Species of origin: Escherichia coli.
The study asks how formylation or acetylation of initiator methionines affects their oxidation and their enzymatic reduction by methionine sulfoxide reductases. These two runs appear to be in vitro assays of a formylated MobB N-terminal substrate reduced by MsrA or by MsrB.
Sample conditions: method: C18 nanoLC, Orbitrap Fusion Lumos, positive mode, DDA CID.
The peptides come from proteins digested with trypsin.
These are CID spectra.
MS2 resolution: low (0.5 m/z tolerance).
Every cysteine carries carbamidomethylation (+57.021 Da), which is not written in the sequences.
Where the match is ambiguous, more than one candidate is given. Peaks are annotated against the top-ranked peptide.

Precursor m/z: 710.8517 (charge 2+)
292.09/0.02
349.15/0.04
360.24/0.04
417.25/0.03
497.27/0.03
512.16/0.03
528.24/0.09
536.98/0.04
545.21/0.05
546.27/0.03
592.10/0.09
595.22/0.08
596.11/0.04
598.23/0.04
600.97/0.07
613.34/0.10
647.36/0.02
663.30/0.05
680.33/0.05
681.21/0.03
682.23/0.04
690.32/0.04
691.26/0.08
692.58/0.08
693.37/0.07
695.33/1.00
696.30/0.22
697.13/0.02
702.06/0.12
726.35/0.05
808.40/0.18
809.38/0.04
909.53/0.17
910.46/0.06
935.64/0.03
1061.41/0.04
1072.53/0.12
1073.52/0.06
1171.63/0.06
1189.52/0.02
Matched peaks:
360.24	y3 +QGR
497.27	y4 +H
598.23	y5 +T
695.33	y6 +P
808.40	y7 +I
909.53	y8 +T
1072.53	y9 +Y
536.98	y9(2+)
600.97	y10(2+) +Q
349.15	b3 +GYQ
512.16	b4 +Y
613.34	b5 +T
726.35	b6 +I
1061.41	b9 +PTH
1189.52	b10 +Q
592.10	y10-H2O(2+)
595.22	b5-H2O
1171.63	b10-H2O
528.24	y9-H2O(2+) or y9-NH3(2+)
702.06	precursor-H2O(2+)
696.30	y6 isotope
809.38	y7 isotope
910.46	y8 isotope
1073.52	y9 isotope
Best hit: GYQYTIPTHQGR, 99%
PTMs: none; Calculated mass: 1419.6895 Da; Precursor mass error: -0.5 ppm; Bond coverage: 9 of 11; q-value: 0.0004; Species: Escherichia coli; Precursor neutral mass: 1419.689 Da; Peptide ends: one end was not made by the enzyme; Order not fixed by the main ion series: G1-Y2, G11-R12